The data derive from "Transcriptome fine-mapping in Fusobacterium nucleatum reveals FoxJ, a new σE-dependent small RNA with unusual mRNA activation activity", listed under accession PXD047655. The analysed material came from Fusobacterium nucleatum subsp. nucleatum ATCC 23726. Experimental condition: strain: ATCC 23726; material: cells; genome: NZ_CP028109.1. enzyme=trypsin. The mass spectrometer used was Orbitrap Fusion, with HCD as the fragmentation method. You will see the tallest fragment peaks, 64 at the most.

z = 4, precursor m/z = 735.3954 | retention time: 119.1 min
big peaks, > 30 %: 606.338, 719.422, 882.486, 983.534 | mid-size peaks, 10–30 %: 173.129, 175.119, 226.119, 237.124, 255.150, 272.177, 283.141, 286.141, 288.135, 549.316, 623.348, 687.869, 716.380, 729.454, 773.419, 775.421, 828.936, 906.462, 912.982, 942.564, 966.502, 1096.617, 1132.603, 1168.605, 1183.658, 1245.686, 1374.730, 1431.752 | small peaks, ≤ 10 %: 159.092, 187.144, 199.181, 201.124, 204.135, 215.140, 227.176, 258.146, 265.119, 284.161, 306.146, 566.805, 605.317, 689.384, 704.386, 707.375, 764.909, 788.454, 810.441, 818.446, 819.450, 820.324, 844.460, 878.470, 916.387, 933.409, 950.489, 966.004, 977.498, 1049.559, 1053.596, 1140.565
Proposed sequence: LKEDERFTLLEGPQVSITYLGFNLR
Assignment confidence: 99%
PTMs: none; Share of listed intensity explained: 67%; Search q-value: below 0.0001; Source protein: ABC transporter, substrate-binding protein, family 5 (oppA3, D5RBV3); Position in protein: 257-281; Taxon: Fusobacterium nucleatum; Precursor neutral mass: 2937.552 Da; Order not shown by the fragments: L1-D4, E5-L9, F22-L24
Assignments: 175.119 = y1; 549.316 = y4; 606.338 = y5; 719.422 = y6; 882.486 = y7; 983.534 = y8; 1096.617 = y9; 1183.658 = y10; 818.446 = y21^3; 1132.603 = b9; 566.805 = b9^2; 1245.686 = b10; 623.348 = b10^2; 1374.730 = b11; 687.869 = b11^2; 1431.752 = b12; 716.380 = b12^2; 764.909 = b13^2; 828.936 = b14^2; 878.470 = b15^2; 966.502 = y8-NH3; 707.375 = b12-H2O^2; 912.982 = b16-H2O^2; 173.129 = internal SI-CO; 187.144 = internal TL-CO; 199.181 = internal LL-CO; 201.124 = internal SI; 215.140 = internal TL; 226.119 = internal PQ; 227.176 = internal LL; 237.124 = internal TY-CO; 258.146 = internal KE; 265.119 = internal TY; 283.141 = internal GPQ